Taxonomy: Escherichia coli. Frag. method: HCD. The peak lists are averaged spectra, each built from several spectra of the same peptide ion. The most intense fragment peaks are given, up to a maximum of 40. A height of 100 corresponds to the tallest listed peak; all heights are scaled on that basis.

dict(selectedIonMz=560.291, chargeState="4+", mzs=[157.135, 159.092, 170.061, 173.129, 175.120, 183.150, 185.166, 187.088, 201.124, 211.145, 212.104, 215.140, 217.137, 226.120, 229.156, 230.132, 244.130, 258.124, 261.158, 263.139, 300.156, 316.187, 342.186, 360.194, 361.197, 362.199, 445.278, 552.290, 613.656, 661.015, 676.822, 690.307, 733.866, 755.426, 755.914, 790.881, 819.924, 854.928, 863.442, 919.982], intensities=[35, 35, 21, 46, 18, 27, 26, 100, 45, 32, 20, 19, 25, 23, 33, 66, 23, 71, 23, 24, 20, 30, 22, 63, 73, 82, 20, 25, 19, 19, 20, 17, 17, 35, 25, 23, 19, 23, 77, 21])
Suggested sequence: AWAALSEFTGRDHTHLALNK - strong, 90%
Modified residues: none
Chemical formula: C100H152N30O29
Calculated mass: 2237.1341 Da
Explained intensity: 31%
Protein: Respiratory nitrate reductase 1 alpha chain (narG, P09152)
Protein positions: 971-990
Species: Escherichia coli
Order not fixed by the main ion series: A1-W2, E7-L16, A17-L18, N19-K20
Peak annotations: 863.442 (y15++), 258.124 (b2+), 230.132 (a2+), 159.092 (imm W), 854.928 (y15-NH3++), 261.158 (y2+), 244.130 (y2-NH3+), 919.982 (y16++), 445.278 (y4+), 661.015 (y18+++), 819.924 (y14++), 613.656 (y16+++)